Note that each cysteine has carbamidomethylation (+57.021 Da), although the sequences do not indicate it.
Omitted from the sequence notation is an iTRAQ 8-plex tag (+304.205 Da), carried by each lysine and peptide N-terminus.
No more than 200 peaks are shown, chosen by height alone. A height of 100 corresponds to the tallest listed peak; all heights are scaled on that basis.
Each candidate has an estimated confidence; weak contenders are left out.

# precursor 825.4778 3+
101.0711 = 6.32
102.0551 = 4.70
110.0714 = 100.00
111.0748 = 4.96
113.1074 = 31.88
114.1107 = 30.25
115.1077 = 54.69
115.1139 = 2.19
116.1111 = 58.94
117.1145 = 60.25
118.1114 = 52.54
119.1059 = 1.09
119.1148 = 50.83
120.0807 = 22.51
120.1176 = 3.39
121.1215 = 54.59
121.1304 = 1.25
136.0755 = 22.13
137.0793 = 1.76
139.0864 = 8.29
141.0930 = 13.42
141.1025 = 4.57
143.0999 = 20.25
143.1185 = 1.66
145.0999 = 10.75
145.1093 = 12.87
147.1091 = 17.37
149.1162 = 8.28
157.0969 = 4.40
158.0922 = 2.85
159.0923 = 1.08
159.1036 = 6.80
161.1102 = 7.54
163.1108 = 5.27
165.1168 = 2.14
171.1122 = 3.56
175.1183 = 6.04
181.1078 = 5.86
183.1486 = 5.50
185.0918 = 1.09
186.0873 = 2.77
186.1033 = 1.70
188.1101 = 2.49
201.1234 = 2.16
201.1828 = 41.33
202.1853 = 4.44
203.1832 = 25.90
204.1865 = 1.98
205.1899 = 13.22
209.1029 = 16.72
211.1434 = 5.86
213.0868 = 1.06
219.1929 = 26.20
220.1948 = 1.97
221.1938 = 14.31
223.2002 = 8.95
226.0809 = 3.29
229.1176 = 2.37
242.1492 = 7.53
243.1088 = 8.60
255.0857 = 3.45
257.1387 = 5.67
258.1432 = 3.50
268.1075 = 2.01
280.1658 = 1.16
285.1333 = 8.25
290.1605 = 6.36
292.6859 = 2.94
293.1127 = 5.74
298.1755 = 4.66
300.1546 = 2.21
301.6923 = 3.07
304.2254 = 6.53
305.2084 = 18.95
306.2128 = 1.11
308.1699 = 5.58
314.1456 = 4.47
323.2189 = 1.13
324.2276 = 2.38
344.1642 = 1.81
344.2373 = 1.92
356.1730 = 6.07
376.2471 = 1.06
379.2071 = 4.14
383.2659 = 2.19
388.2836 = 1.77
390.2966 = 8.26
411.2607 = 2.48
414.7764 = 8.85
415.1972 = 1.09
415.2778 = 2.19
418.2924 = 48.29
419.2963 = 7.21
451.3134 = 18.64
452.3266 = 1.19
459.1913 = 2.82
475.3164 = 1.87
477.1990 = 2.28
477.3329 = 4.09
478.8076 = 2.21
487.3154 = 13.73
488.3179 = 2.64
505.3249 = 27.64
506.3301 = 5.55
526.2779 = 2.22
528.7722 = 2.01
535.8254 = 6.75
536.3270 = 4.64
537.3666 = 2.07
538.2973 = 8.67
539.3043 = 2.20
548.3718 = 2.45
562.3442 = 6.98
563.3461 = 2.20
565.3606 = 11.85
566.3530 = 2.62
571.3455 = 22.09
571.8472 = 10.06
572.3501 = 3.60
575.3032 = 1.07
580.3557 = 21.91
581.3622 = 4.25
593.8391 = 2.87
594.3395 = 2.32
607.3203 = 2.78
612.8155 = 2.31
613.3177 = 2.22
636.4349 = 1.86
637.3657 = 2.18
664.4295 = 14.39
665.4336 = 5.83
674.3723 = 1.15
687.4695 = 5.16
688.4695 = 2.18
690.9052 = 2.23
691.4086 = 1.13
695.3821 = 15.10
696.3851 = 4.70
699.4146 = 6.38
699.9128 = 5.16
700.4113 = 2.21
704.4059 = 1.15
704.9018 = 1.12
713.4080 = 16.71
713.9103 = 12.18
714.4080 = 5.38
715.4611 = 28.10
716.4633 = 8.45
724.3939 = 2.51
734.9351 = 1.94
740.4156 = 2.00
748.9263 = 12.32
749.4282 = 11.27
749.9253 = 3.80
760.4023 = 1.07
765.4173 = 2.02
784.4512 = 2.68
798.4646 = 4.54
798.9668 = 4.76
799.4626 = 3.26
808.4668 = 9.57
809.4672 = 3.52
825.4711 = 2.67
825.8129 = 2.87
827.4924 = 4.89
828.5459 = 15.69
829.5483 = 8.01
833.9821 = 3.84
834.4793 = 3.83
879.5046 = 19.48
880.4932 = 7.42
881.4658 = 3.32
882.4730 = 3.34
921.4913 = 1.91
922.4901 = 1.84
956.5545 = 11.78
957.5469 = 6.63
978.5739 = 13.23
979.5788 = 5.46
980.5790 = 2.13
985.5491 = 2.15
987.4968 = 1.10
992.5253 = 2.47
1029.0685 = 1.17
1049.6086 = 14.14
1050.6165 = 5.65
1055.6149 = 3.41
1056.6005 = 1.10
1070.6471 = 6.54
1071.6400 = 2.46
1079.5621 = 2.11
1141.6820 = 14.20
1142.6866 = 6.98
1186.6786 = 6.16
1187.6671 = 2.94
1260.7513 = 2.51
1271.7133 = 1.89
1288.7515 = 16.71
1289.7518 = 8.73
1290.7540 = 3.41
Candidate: LSPIIQNAFHAVAIDEK, probability 99%
Modified residues: only the fixed ones | Theoretical neutral mass: 2473.4154 Da | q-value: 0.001 | From protein: T6SS Phospholipase effector Tle1-like catalytic domain-containing protein (MAE_60080, B0JJX6) | Position in protein: 498-514 | Observed mass: 2473.412 Da | Order taken from the database: P3-I4, Q6-N7
Matched peaks:
immonium Q	101.0711
immonium E	102.0551
immonium H	110.0714
immonium H iso1	111.0748
reporter ion	113.1074
reporter ion	114.1107
reporter ion	115.1077
reporter ion	115.1139
reporter ion	116.1111
reporter ion	117.1145
reporter ion	118.1114
reporter ion	119.1059
reporter ion	119.1148
reporter ion	120.1176
reporter ion	121.1215
internal-AV-28	143.1185
internal-SP-28	157.0969
internal-NA-28	158.0922
internal-AV	171.1122
internal-HA-28	181.1078
internal-PI-28	183.1486
internal-SP	185.0918
internal-NA	186.0873
internal-ID-28	201.1234
internal-HA	209.1029
internal-PI	211.1434
internal-ID	229.1176
internal-IQ	242.1492
internal-QN	243.1088
internal-FH-28	257.1387
internal-SPI-18	280.1658
internal-FH	285.1333
internal-SPI	298.1755
internal-AID	300.1546
cleaved tag	305.2084
cleaved tag iso1	306.2128
internal-HAV	308.1699
internal-QNA	314.1456
internal-PII	324.2276
internal-AFH	356.1730
internal-HAVA	379.2071
a1	390.2966
internal-SPII	411.2607
b1	418.2924
b1 iso1	419.2963
y1	451.3134
a2	477.3329
b2-18	487.3154
b2-18 iso1	488.3179
b2	505.3249
b2 iso1	506.3301
y2-18	562.3442
y2-18 iso1	563.3461
y2	580.3557
y2 iso1	581.3622
y8(2+)	593.8391
y8(2+) iso1	594.3395
internal-PIIQNA	637.3657
a4	687.4695
a4 iso1	688.4695
y3	695.3821
y3 iso1	696.3851
b10-18(2+)	704.4059
b10-18(2+) iso1	704.9018
b10(2+)	713.4080
b10(2+) iso1	713.9103
b10(2+) iso2	714.4080
b4	715.4611
b4 iso1	716.4633
b11-17(2+)	740.4156
b11(2+)	748.9263
b11(2+) iso1	749.4282
b11(2+) iso2	749.9253
b12(2+)	798.4646
b12(2+) iso1	798.9668
b12(2+) iso2	799.4626
y4	808.4668
y4 iso1	809.4672
parent(3+)	825.4711
parent(3+) iso1	825.8129
b5	828.5459
b5 iso1	829.5483
b13(2+)	833.9821
b13(2+) iso1	834.4793
y5	879.5046
y6	978.5739
y6 iso1	979.5788
y6 iso2	980.5790
y15(2+)	985.5491
y16(2+)	1029.0685
y7	1049.6086
y7 iso1	1050.6165
b7	1070.6471
b8	1141.6820
b8 iso1	1142.6866
y8	1186.6786
a9	1260.7513
b9-17	1271.7133
b9	1288.7515
b9 iso1	1289.7518
b9 iso2	1290.7540

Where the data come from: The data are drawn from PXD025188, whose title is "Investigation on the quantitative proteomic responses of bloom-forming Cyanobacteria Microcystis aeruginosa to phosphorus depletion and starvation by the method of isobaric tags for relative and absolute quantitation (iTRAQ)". The sample comes from Microcystis aeruginosa. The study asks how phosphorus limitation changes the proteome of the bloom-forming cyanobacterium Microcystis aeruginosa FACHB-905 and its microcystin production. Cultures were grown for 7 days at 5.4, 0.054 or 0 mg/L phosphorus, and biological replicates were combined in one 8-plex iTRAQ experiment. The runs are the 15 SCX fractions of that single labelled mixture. Sample conditions: strain: FACHB-905; material: cells; medium: BG-11 with varied phosphorus; time: 7 days; mixed conditions: phosphorus 5.4 mg/L (2 replicates), 0.054 mg/L (3 replicates), 0 mg/L (3 replicates); fraction: SCX fraction 10. Proteolysis was carried out with trypsin. Fragment spectra were generated by HCD and measured on Q Exactive HF.